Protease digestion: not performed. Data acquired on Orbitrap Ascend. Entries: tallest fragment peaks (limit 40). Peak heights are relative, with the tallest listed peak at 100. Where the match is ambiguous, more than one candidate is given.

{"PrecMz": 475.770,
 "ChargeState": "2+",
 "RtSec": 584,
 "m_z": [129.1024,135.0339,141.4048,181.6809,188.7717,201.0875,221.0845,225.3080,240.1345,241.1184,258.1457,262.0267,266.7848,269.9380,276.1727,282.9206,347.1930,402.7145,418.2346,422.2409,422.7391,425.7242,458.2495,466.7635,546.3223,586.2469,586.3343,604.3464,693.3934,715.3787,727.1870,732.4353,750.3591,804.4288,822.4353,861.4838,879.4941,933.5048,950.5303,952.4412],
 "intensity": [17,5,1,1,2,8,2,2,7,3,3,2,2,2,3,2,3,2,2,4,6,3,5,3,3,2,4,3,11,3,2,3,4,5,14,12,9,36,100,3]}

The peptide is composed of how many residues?
Length: 8 residues.

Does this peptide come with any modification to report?
No, none to report.

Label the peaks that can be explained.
[(347.1930, "y3"), (418.2346, "y4"), (546.3223, "y5"), (693.3934, "y6"), (822.4353, "y7"), (258.1457, "b2"), (604.3464, "b5"), (732.4353, "b6"), (861.4838, "b7"), (201.0875, "y2-H2O"), (804.4288, "y7-H2O"), (402.7145, "y7-H2O^2+"), (240.1345, "b2-H2O"), (241.1184, "b2-NH3"), (586.3343, "b5-H2O"), (422.2409, "b7-H2O^2+"), (466.7635, "precursor-H2O^2+"), (950.5303, "precursor")]

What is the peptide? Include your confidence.
#1 KEFKAKEA, probability 99%

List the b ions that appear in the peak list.
b2, b5, b6 and b7.

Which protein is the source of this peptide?
V-type proton ATPase subunit G 1 (ATP6V1G1, O75348), residues 53 to 60.

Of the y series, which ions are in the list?
y3, y4, y5, y6 and y7.

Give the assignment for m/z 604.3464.
It is b5 at m/z 604.3464: the first 5 residues (KEFKA), charge 1+.